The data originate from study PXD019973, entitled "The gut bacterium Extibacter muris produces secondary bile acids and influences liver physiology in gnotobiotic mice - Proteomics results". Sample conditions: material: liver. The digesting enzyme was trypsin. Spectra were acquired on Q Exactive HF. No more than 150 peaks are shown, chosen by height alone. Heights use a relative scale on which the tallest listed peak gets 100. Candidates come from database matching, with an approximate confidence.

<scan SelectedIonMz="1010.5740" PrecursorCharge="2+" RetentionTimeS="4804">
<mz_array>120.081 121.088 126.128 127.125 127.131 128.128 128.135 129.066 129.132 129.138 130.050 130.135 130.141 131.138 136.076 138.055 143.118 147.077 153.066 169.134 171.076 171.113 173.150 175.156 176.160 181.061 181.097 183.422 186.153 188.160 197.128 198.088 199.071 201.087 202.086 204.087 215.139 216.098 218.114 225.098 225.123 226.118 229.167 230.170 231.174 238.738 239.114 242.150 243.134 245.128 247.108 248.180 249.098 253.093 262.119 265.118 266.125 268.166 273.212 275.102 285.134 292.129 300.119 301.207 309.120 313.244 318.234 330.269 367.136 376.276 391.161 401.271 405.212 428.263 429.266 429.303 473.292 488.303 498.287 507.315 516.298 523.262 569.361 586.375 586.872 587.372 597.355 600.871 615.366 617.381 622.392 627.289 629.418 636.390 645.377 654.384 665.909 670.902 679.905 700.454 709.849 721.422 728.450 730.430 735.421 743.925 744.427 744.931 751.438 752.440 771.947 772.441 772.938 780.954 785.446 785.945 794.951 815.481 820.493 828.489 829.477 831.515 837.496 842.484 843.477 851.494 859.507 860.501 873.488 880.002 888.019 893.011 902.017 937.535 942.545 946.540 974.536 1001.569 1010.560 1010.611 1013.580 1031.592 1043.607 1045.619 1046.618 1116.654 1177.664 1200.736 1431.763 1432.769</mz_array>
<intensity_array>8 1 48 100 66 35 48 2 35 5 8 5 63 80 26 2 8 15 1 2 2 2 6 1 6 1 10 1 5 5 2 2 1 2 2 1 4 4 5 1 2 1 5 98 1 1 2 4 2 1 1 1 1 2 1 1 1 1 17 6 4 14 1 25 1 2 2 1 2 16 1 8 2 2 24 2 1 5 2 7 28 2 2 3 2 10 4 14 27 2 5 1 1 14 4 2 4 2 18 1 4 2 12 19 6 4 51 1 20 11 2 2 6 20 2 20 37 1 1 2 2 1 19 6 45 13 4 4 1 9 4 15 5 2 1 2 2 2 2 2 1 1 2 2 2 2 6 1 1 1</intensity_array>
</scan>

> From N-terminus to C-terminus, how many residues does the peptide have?
The peptide is 15 residues long.

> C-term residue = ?
Glutamine, i.e. Q.

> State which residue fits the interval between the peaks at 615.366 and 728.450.
The peaks are 113.084 apart, matching leucine or isoleucine (L/I) with residue mass 113.084.

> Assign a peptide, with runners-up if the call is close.
#1 [TMT6plex]-AQSVIDK[TMT6plex]ASETLTAQ, probability 99%

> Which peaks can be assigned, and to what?
126.13 tag reporter, 127.13 tag reporter, 127.13 tag reporter, 128.13 tag reporter, 128.14 tag reporter, 129.07 y1-H2O, 129.13 tag reporter, 129.14 tag reporter, 130.14 tag reporter, 130.14 tag reporter, 131.14 tag reporter, 147.08 y1, 197.13 internal-TL-H2O, 198.09 internal-QS-H2O, 201.09 y2-NH3, 215.14 internal-TL, 216.10 internal-QS, 218.11 y2, 230.17 intact tag, 231.17 intact tag M+1, 273.21 a1, 301.21 b1, 401.27 a2, 429.27 b2, 429.30 internal-K[TMT6plex]A, 473.29 internal-DK[TMT6plex], 488.30 a3, 498.29 b3-H2O, 516.30 b3, 586.38 internal-IDK[TMT6plex], 587.37 a4, 597.36 b4-H2O, 600.87 b7 2+, 615.37 b4, 636.39 b8 2+, 645.38 internal-K[TMT6plex]ASE, 670.90 b9-H2O 2+, 679.91 b9 2+, 700.45 a5, 728.45 b5, 735.42 b10-H2O 2+, 743.93 y12-H2O 2+, 744.43 b10 2+, 744.93 b10 2+ M+1, 785.95 b11-H2O 2+, 794.95 b11 2+, 815.48 a6, 842.48 b12-H2O 2+, 843.48 b6, 851.49 b12 2+, 893.01 b13-H2O 2+, 902.02 b13 2+, 937.54 b14 2+, 1001.57 p-H2O 2+, 1177.66 y9, 1200.74 b7

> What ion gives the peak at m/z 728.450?
m/z 728.450: b5, the first 5 residues (AQSVI), charge 1+.